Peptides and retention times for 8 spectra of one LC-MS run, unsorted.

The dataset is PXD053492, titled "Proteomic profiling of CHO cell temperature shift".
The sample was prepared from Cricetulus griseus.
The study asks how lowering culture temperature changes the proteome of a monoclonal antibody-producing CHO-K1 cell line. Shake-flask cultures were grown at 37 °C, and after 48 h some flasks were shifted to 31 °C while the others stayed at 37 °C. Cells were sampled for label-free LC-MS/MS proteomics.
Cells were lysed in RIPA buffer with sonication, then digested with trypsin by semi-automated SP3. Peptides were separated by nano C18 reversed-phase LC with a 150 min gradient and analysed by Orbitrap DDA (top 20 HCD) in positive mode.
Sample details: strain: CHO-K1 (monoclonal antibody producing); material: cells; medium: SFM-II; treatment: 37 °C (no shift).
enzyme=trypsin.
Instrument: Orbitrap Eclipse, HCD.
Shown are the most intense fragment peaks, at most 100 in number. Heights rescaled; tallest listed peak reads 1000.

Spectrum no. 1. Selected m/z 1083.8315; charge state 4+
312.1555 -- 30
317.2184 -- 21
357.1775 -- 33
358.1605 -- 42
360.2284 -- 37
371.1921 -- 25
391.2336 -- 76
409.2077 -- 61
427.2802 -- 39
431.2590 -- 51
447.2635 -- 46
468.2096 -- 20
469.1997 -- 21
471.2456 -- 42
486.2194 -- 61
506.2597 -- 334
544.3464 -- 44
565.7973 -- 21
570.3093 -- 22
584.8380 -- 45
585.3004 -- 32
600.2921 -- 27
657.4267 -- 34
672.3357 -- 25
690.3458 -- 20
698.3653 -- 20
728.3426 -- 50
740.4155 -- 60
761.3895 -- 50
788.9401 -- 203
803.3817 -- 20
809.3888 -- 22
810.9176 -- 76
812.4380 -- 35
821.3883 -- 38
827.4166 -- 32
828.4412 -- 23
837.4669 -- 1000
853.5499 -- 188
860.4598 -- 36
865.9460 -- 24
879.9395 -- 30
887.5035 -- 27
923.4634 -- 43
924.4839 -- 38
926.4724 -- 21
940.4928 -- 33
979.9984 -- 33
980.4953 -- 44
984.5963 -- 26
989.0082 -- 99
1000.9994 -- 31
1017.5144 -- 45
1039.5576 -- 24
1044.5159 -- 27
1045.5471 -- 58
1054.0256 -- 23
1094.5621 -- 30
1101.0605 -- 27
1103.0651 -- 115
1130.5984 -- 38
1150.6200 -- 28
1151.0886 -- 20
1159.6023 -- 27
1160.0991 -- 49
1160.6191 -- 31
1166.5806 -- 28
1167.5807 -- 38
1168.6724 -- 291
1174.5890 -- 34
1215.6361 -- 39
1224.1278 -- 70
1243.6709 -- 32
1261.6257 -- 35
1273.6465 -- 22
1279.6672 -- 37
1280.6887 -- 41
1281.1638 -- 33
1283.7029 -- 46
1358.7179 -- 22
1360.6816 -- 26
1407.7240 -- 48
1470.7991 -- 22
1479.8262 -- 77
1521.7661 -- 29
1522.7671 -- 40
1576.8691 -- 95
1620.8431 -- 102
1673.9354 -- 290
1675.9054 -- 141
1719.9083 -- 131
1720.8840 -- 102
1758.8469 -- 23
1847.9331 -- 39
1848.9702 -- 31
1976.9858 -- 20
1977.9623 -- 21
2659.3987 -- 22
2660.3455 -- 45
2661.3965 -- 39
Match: VFLSPDLEHQLQNVVQELDLEIVPPPVDPSMPVILNIGK (prob. 99%)
Annotation: internal PVD (312.1555) | y3 (317.2184) | internal VQE (357.1775) | internal DLE (358.1605) | b3 (360.2284) | internal QEL (371.1921) | internal VPPP (391.2336) | internal PPVD (409.2077) | y8^2+ (427.2802) | y4 (431.2590) | b4 (447.2635) | internal ELDL (471.2456) | internal QELD (486.2194) | internal PPPVD (506.2597) | y5 (544.3464) | y11^2+ (584.8380) | y6 (657.4267) | y14^2+ (740.4155) | b13^2+ (761.3895) | y15^2+ (788.9401) | b14^2+ (810.9176) | y16^2+ (837.4669) | y8 (853.5499) | b15^2+ (860.4598) | b16^2+ (924.4839) | b17-18^2+ (979.9984) | b17-17^2+ (980.4953) | y9 (984.5963) | b17^2+ (989.0082) | b18^2+ (1045.5471) | b19-17^2+ (1094.5621) | b19^2+ (1103.0651) | b20-17^2+ (1151.0886) | b20^2+ (1159.6023) | b20^2+ 13C (1160.0991) | b10 (1166.5806) | b10 13C (1167.5807) | y11 (1168.6724) | b21^2+ (1224.1278) | b11 (1279.6672) | y12 (1283.7029) | b12 (1407.7240) | y14 (1479.8262) | b13 (1521.7661) | b13 13C (1522.7671) | y15 (1576.8691) | b14 (1620.8431) | y16 (1673.9354) | b15 (1719.9083) | b17 (1976.9858) | b23 (2659.3987)
tR = 143.9 min

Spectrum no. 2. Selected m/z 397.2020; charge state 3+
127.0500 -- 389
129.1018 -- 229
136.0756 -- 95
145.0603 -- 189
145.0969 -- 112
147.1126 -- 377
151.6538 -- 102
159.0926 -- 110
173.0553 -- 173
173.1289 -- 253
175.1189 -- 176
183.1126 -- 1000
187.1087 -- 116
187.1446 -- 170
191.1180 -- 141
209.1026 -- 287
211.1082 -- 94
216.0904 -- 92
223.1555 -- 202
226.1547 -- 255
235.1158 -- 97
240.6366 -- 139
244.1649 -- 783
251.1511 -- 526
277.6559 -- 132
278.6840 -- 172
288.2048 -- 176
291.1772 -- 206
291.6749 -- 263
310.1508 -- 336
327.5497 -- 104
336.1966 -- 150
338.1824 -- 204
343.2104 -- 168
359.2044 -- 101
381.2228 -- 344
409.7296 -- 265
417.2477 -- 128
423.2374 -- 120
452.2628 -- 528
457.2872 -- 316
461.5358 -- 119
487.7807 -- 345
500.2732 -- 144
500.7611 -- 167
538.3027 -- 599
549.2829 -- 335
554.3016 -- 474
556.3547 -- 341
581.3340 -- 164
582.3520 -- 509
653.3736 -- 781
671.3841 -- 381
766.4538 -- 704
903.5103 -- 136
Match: GDQAFDVGRPK (prob. 99%)
Annotation: y1-18 (129.1018) | a2 (145.0603) | y1 (147.1126) | b2 (173.0553) | y2-18 (226.1547) | y2 (244.1649) | y5^2+ (278.6840) | y6^2+ (336.1966) | y7^2+ (409.7296) | y4 (457.2872) | y9-18^2+ (500.2732) | y9-17^2+ (500.7611) | y5 (556.3547) | y6-18 (653.3736) | y6 (671.3841)
Probably co-isolated: ITAHLVHELR [z=3] - y1 (175.1189) | y2 (288.2048) | y3 (417.2477) | b4 (423.2374) | y4 (554.3016) | y6 (766.4538) | y7 (903.5103)
tR = 36.5 min

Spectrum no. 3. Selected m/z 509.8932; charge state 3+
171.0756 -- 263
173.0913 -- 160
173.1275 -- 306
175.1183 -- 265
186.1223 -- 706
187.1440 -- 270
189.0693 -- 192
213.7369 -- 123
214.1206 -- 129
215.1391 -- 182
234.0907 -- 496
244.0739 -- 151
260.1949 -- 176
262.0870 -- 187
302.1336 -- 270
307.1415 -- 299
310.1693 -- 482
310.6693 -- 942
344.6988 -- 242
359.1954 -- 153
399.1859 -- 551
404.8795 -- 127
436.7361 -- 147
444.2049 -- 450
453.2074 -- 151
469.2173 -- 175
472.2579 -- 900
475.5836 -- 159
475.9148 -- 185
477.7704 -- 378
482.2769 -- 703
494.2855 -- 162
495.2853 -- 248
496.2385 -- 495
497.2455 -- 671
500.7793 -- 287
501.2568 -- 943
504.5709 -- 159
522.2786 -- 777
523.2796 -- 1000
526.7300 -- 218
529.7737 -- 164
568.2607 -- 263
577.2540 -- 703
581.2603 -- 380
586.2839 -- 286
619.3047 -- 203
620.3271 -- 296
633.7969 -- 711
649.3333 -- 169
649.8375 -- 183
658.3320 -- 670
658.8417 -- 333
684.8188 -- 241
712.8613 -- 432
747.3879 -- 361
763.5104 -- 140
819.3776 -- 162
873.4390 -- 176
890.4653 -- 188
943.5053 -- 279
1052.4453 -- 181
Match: C(+57.02)TLTDNEIHHC(+57.02)K (prob. 99%)
Annotation: a2 (234.0907) | b2-18 (244.0739) | b2 (262.0870) | y2 (307.1415) | y3 (444.2049) | y7^2+ (469.2173) | y8^2+ (526.7300) | y9^2+ (577.2540) | y4 (581.2603) | y10^2+ (633.7969) | y8 (1052.4453)
tR = 23.9 min

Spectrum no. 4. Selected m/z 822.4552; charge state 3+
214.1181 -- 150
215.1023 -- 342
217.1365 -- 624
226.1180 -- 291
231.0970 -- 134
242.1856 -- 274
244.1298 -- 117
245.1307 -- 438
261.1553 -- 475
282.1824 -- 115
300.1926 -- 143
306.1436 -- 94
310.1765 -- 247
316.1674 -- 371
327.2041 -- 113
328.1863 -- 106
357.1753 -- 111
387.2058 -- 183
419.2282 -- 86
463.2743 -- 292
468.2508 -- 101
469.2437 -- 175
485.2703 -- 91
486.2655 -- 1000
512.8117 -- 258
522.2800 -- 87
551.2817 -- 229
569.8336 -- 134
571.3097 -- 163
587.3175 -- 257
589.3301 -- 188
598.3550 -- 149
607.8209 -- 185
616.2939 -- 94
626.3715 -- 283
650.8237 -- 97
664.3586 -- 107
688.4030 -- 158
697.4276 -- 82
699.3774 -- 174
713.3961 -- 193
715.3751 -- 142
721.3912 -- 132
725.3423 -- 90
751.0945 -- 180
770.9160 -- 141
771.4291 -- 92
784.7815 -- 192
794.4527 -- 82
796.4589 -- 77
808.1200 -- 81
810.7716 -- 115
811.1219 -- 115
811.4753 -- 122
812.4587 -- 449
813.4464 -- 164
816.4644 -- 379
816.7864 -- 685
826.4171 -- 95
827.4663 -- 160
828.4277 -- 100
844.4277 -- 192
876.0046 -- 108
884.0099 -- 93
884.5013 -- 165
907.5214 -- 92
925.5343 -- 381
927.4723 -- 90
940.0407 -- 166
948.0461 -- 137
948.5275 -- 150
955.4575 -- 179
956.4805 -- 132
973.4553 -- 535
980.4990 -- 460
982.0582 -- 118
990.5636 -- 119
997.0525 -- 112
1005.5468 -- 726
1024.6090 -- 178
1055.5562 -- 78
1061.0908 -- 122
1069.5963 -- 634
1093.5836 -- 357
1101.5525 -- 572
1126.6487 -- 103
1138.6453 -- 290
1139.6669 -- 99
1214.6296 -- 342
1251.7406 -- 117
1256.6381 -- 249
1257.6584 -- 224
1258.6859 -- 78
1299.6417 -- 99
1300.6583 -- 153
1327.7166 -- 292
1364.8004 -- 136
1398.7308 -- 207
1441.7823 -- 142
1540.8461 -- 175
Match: (+42.01)-ATLKDQLIVNLLKEEQTPQNK (prob. 99%)
Annotation: internal VN (214.1181) | b2 (215.1023) | internal PQ (226.1180) | internal LK (242.1856) | y2-17 (244.1298) | y2 (261.1553) | a3 (300.1926) | b3-18 (310.1765) | internal IVN (327.2041) | b3 (328.1863) | internal DQL (357.1753) | b8^2+ (463.2743) | y4-17 (469.2437) | internal LKDQ (485.2703) | y4 (486.2655) | b9^2+ (512.8117) | y9^2+ (551.2817) | b10^2+ (569.8336) | b5 (571.3097) | y5 (587.3175) | y10^2+ (607.8209) | b11^2+ (626.3715) | y11^2+ (664.3586) | b6 (699.3774) | y18^3+ (713.3961) | y6 (715.3751) | y12^2+ (721.3912) | y19^3+ (751.0945) | y13^2+ (770.9160) | y20^3+ (784.7815) | b7-18 (794.4527) | b14^2+ (811.4753) | b7 (812.4587) | prec-18^3+ (816.4644) | prec-17^3+ (816.7864) | y7-18 (826.4171) | y14^2+ (827.4663) | y7 (844.4277) | b15^2+ (876.0046) | y15^2+ (884.0099) | b8-18 (907.5214) | b8 (925.5343) | b16^2+ (940.0407) | y16^2+ (948.0461) | y8-18 (955.4575) | y8 (973.4553) | b17-17^2+ (982.0582) | b17^2+ (990.5636) | y17-17^2+ (997.0525) | y17^2+ (1005.5468) | b9 (1024.6090) | y18-17^2+ (1061.0908) | y18^2+ (1069.5963) | y9 (1101.5525) | b10 (1138.6453) | y10 (1214.6296) | b11 (1251.7406) | y11 (1327.7166) | b12 (1364.8004) | y12 (1441.7823) | y13 (1540.8461)
Probably co-isolated: MLAAYLYEVSQLKN [z=2] - b2 (245.1307) | b3 (316.1674) | b4 (387.2058) | y5 (589.3301) | y6 (688.4030) | y12 (1398.7308)
tR = 105.6 min

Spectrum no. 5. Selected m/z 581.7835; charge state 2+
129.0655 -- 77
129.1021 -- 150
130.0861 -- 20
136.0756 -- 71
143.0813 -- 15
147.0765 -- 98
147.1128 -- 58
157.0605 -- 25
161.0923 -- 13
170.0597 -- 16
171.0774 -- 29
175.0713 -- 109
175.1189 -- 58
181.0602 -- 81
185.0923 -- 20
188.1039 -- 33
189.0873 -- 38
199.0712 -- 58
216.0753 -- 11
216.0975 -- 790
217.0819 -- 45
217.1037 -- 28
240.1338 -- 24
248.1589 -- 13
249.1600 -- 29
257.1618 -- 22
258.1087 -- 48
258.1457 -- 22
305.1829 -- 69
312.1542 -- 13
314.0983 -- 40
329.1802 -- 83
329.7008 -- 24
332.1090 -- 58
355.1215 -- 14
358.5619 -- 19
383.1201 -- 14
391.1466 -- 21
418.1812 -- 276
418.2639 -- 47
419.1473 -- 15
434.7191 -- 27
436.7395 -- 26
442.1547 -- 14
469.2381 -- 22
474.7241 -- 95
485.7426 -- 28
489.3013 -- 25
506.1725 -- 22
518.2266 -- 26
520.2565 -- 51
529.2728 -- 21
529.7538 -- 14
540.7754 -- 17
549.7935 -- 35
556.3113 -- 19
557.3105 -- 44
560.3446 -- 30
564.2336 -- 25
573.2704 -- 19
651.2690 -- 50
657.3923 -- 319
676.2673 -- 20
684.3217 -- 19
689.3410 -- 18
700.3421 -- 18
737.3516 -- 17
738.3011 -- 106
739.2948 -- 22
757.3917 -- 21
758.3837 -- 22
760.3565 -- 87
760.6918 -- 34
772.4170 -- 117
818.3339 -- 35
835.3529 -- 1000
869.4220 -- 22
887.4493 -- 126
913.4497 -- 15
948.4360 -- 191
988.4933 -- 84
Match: SSTDDPAALGTK (prob. 99%)
Annotation: y1-18 (129.1021) | y1-17 (130.0861) | a2 (147.0765) | y1 (147.1128) | b2-18 (157.0605) | b2 (175.0713) | internal PAA (240.1338) | y2 (248.1589) | b3-18 (258.1087) | y3 (305.1829) | internal TDD-18 (314.0983) | internal TDD (332.1090) | b4 (391.1466) | y4 (418.2639) | y10-18^2+ (485.7426) | y5 (489.3013) | b5 (506.1725) | y11-17^2+ (529.7538) | y6 (560.3446) | prec-17^2+ (573.2704) | y7 (657.3923) | y8 (772.4170) | y9-18 (869.4220) | y9 (887.4493) | y10 (988.4933)
tR = 36.9 min

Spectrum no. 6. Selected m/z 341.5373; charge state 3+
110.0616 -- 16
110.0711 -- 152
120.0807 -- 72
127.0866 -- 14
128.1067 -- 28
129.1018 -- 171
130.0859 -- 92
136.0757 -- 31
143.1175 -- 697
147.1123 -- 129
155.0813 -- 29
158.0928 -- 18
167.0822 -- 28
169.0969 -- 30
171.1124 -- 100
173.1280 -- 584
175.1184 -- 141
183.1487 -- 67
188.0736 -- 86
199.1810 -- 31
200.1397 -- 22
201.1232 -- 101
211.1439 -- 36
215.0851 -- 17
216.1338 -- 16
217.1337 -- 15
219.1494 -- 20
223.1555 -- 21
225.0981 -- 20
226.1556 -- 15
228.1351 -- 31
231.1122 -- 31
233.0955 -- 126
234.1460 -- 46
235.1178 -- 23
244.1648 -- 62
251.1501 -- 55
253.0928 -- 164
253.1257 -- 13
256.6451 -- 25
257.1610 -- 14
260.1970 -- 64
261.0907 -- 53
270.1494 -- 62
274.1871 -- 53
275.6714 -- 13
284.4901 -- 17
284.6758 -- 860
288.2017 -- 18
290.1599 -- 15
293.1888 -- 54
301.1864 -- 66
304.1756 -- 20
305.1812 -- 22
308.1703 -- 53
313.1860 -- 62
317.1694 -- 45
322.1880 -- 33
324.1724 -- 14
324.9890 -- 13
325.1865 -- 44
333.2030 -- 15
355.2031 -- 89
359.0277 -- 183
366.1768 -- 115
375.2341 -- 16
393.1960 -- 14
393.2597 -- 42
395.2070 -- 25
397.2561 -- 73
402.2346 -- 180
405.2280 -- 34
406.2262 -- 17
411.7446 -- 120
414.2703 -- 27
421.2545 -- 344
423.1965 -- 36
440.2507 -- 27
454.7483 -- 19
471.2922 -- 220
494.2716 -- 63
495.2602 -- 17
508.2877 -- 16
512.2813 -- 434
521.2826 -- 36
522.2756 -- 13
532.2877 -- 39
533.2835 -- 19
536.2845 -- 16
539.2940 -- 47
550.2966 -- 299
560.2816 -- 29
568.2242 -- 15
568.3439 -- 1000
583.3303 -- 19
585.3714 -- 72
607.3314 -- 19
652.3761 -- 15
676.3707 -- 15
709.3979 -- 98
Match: SILGLHPASK (prob. 99%)
Annotation: immonium H (110.0711) | y1-18 (129.1018) | y1-17 (130.0859) | y1 (147.1123) | a2 (173.1280) | b2 (201.1232) | y2-18 (216.1338) | y2 (234.1460) | y5^2+ (270.1494) | y3 (305.1812) | internal GLH (308.1703) | y7^2+ (355.2031) | y4 (402.2346) | y8^2+ (411.7446) | internal LGLH (421.2545) | y5-18 (521.2826) | y5 (539.2940) | y6 (652.3761) | y7 (709.3979)
tR = 43.8 min

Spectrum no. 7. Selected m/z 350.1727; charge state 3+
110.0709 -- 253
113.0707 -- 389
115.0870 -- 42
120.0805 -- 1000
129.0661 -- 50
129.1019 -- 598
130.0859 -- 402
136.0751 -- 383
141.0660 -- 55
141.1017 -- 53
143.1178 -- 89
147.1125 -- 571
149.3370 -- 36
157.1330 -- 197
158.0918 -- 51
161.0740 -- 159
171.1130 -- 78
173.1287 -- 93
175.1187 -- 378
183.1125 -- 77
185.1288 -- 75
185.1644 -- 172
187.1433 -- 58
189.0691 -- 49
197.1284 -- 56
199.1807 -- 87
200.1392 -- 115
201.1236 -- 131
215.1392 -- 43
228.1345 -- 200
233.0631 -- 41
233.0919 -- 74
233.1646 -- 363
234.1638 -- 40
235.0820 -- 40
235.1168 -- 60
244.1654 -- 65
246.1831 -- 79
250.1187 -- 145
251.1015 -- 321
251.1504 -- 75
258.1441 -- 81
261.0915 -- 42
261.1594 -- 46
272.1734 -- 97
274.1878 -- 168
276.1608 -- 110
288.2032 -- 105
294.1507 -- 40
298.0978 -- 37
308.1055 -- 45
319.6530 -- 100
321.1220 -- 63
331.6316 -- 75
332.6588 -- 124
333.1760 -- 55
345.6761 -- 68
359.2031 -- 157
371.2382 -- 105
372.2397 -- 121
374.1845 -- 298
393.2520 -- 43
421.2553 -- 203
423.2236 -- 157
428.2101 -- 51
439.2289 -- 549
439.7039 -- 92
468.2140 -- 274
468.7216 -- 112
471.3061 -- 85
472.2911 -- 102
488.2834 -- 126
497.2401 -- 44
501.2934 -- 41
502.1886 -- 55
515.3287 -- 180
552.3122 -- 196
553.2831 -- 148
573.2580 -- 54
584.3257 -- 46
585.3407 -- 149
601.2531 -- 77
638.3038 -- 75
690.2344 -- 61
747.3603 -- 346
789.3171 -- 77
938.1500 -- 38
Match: LGMGHC(+57.02)FVK (prob. 99%)
Annotation: immonium H (110.0709) | immonium F (120.0805) | y1-18 (129.1019) | y1-17 (130.0859) | a2 (143.1178) | y1 (147.1125) | b2 (171.1130) | y3^2+ (197.1284) | y2 (246.1831) | y5^2+ (345.6761) | y6^2+ (374.1845) | y3 (393.2520) | y7^2+ (439.7039) | y8^2+ (468.2140) | internal GHC(+57.02)F (502.1886) | y4 (553.2831) | y6 (747.3603)
tR = 41.5 min

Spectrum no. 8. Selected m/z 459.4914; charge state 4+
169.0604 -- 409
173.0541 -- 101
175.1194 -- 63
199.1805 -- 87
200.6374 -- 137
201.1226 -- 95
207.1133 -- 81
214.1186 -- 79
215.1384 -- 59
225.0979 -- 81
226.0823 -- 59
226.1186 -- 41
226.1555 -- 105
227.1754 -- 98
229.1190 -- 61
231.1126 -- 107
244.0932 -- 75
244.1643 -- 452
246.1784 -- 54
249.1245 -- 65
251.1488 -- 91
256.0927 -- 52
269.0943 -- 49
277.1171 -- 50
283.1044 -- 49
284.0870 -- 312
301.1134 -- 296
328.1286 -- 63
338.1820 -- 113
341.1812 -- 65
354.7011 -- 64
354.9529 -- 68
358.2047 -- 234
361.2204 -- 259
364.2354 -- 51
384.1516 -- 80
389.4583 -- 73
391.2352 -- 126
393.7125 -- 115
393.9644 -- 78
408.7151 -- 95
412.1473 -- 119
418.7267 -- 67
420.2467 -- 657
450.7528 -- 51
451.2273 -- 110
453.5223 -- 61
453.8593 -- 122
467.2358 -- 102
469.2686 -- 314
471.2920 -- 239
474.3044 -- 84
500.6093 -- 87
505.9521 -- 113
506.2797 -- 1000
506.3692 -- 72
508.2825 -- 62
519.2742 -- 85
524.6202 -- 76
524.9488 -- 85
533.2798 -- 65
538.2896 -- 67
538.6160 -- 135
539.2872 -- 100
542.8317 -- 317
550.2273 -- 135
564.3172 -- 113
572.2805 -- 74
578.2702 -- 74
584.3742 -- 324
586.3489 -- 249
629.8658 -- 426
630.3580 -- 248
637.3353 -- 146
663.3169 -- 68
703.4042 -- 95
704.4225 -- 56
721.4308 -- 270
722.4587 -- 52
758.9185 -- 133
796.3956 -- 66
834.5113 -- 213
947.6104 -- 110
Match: EGDQFSSHLIHLLNPK (prob. 99%)
Annotation: b2-18 (169.0604) | internal GD (173.0541) | internal LI-28 (199.1805) | internal SH (225.0979) | y2-18 (226.1555) | internal LI (227.1754) | internal DQ (244.0932) | y2 (244.1643) | internal HL (251.1488) | b3-18 (284.0870) | internal GDQ (301.1134) | internal SHL (338.1820) | y3-17 (341.1812) | y3 (358.2047) | y6^2+ (361.2204) | internal HLI (364.2354) | y10^3+ (391.2352) | b4-18 (412.1473) | y11^3+ (420.2467) | y12^3+ (469.2686) | y4 (471.2920) | y8^2+ (474.3044) | y9^2+ (542.8317) | y5 (584.3742) | y10^2+ (586.3489) | y11^2+ (629.8658) | y12^2+ (703.4042) | y6 (721.4308) | y13-17^2+ (758.9185) | b14^2+ (796.3956) | y7 (834.5113) | y8 (947.6104)
tR = 83.2 min